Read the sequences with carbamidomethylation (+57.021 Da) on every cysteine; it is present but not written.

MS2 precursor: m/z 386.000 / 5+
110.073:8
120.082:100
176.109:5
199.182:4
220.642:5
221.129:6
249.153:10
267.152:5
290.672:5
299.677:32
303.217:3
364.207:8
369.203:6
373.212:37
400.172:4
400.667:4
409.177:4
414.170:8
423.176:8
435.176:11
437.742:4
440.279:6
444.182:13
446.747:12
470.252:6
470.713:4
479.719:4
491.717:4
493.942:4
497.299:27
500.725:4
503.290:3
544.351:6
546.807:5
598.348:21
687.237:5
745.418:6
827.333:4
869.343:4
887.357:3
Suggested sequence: NGGSMHHLSLFFTGHRK
Est. probability: 0.99
Modified residues: none
Formula: C85H128N28O22S
Intensity explained: 72%
Species: Homo sapiens
Precursor neutral mass: 1924.964 Da
Order not fixed by the main ion series: N1-M5, H6-L8, R16-K17
Assigned peaks: 303.217 = y2+, 440.279 = y3+, 220.642 = y3++, 497.299 = y4+, 249.153 = y4++, 598.348 = y5+, 299.677 = y5++, 745.418 = y6+, 373.212 = y6++, 446.747 = y7++, 503.290 = y8++, 546.807 = y9++, 493.942 = y12+++, 290.672 = y5-H2O++, 364.207 = y6-H2O++, 437.742 = y7-H2O++, 409.177 = b8-NH3++, 110.073 = Imm-H, 120.082 = Imm-F

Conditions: The sample was prepared from Homo sapiens. Digestion was done with trypsin. Which fragmentation method? HCD.